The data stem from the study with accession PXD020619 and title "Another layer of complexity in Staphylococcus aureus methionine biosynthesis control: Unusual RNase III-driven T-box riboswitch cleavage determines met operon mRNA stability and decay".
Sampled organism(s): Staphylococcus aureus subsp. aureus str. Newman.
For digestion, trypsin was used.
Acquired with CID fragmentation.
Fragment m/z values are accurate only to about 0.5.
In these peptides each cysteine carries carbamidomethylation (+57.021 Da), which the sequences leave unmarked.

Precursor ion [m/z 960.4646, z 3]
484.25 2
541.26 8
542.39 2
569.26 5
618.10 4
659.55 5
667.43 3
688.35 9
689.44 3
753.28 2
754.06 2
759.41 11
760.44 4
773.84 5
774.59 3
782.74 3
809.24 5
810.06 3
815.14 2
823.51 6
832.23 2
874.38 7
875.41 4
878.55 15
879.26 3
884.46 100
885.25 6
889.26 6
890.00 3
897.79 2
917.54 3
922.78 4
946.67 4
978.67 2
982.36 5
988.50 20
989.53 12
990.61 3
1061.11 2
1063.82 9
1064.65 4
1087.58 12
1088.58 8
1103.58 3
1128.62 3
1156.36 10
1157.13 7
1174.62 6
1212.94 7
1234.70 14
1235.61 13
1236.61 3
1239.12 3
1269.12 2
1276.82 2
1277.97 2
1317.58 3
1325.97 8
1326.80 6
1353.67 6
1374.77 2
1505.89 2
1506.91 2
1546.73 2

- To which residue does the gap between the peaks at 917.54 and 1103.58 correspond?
  With a residue mass of 186.08, tryptophan (W) matches the gap of 186.04.

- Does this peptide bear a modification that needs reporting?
  Modifications to report: none.

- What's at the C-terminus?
  R, arginine.

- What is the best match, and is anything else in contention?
  NDPELGKYWASLGDVFVNDAFGTAHR
Assignment confidence: near certain
Also possible: -

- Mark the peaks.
  484.25 is y4, 541.26 is y5, 688.35 is y6, 759.41 is y7, 874.38 is y8, 988.50 is y9, 1087.58 is y10, 1234.70 is y11, 667.43 is y12++, 1505.89 is y14, 1063.82 is y19++, 1156.36 is y21++, 1325.97 is y24++, 884.46 is y24+++, 569.26 is b5, 917.54 is b8, 1103.58 is b9, 1174.62 is b10, 1374.77 is b12, 1546.73 is b14, 773.84 is b14++, 823.51 is b15++, 946.67 is b17++, 1061.11 is b19++, 542.39 is y5 isotope, 689.44 is y6 isotope, 760.44 is y7 isotope, 875.41 is y8 isotope, 989.53 is y9 isotope, 1088.58 is y10 isotope, 1235.61 is y11 isotope, 1506.91 is y14 isotope

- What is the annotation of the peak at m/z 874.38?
  m/z 874.38 = y8; the last 8 residues (DAFGTAHR), charge 1+.